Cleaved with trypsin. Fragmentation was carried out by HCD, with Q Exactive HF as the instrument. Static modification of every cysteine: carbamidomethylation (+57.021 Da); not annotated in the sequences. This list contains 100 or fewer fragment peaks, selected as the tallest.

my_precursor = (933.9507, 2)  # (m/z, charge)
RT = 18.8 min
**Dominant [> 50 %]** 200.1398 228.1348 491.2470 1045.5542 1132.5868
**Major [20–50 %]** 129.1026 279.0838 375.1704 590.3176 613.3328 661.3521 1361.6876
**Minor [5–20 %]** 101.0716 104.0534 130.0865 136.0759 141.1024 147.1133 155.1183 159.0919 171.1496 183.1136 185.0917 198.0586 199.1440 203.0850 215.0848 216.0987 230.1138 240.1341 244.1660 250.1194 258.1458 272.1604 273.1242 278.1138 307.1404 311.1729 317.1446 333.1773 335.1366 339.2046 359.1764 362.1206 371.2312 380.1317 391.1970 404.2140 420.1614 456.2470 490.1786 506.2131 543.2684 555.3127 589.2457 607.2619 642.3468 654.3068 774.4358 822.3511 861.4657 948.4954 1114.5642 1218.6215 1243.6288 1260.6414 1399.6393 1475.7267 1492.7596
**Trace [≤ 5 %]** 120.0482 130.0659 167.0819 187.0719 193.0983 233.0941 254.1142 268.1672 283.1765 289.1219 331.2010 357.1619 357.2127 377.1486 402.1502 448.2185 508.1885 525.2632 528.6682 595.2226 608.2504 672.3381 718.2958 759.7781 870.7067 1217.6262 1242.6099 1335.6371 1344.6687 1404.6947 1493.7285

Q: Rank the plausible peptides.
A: NIM[+15.9949]MTQSPSSLAVSAGEK
Probability: 85%
Lower-ranked matches: NIMM[+15.9949]TQSPSSLAVSAGEK [15%]
The peaks do not settle the modification site.

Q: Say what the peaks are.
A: {"147.1133": "y1 +K", "333.1773": "y3 +GE", "404.2140": "y4 +A", "491.2470": "y5 +S", "590.3176": "y6 +V", "661.3521": "y7 +A", "774.4358": "y8 +L", "861.4657": "y9 +S", "948.4954": "y10 +S", "1045.5542": "y11 +P", "1132.5868": "y12 +S", "1260.6414": "y13 +Q", "1361.6876": "y14 +T", "228.1348": "b2 +NI", "375.1704": "b3 +M[+15.9949]", "506.2131": "b4 +M", "607.2619": "b5 +T", "822.3511": "b7 +QS", "129.1026": "y1-H2O", "130.0865": "y1-NH3", "258.1458": "y2-H2O", "1114.5642": "y12-H2O", "1243.6288": "y13-NH3", "1344.6687": "y14-NH3", "672.3381": "y14-H2O^2+", "311.1729": "b3-CH4SO", "357.1619": "b3-H2O", "589.2457": "b5-H2O", "718.2958": "b6-NH3", "200.1398": "a2", "167.0819": "int SP-H2O", "185.0917": "int SP", "187.0719": "int GE", "215.0848": "int MT-H2O", "216.0987": "int QS", "230.1138": "int TQ", "233.0941": "int MT", "272.1604": "int SLA", "279.0838": "int M[+15.9949]M", "317.1446": "int TQS", "362.1206": "int M[+15.9949]MT-H2O", "371.2312": "int SLAV", "380.1317": "int M[+15.9949]MT", "456.2470": "int PSSLA", "508.1885": "int M[+15.9949]MTQ", "555.3127": "int PSSLAV", "101.0716": "Imm-Q", "104.0534": "Imm-M"}